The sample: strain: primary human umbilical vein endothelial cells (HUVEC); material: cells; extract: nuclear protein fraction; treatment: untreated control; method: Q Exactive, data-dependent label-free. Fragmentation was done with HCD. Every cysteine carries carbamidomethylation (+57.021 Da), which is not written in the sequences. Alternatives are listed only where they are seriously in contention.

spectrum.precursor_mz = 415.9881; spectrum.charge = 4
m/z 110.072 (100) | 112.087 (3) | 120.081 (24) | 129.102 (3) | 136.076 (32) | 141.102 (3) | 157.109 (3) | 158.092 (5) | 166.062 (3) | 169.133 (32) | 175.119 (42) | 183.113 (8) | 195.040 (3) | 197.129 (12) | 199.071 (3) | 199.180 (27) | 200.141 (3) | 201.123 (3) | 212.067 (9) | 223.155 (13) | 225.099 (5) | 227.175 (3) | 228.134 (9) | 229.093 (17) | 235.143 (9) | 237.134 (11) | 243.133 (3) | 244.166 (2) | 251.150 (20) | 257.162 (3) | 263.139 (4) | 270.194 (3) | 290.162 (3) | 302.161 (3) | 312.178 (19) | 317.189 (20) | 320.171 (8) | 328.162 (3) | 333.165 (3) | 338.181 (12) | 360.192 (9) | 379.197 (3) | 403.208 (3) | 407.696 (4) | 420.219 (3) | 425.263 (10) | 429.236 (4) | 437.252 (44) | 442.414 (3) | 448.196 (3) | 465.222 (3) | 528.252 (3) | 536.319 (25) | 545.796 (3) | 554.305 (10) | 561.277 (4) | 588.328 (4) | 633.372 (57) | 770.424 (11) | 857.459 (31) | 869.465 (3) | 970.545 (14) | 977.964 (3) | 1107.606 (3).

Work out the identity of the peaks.
| m/z | ion |
|---|---|
| 175.119 | y1 |
| 437.252 | y3 |
| 536.319 | y4 |
| 633.372 | y5 |
| 317.189 | y5²⁺ |
| 770.424 | y6 |
| 857.459 | y7 |
| 429.236 | y7²⁺ |
| 970.545 | y8 |
| 1107.606 | y9 |
| 554.305 | y9²⁺ |
| 227.175 | b2 |
| 157.109 | y1-H2O |
| 158.092 | y1-NH3 |
| 257.162 | y2-NH3 |
| 420.219 | y3-NH3 |
| 545.796 | y9-NH3²⁺ |
| 199.180 | a2 |
| 169.133 | int PV-CO |
| 183.113 | int LS-H2O |
| 197.129 | int PV |
| 200.141 | int LN-CO |
| 201.123 | int LS |
| 223.155 | int HL-CO |
| 225.099 | int SH |
| 228.134 | int LN |
| 229.093 | int NN |
| 235.143 | int VY-CO |
| 237.134 | int VH |
| 251.150 | int HL |
| 263.139 | int VY |
| 320.171 | int HLS-H2O |
| 328.162 | int NNV |
| 338.181 | int HLS |
| 360.192 | int PVY |
| 465.222 | int NNVH |
| 110.072 | immonium H |
| 112.087 | immonium R-NH3 |
| 136.076 | immonium Y |

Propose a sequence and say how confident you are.
LLNNVHLSHPVYVR (very high, 99%)

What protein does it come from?
Parafibromin (CDC73, Q6P1J9), residues 63 to 76.

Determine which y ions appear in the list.
y1, y3, y4, y5, y6, y7, y8 and y9.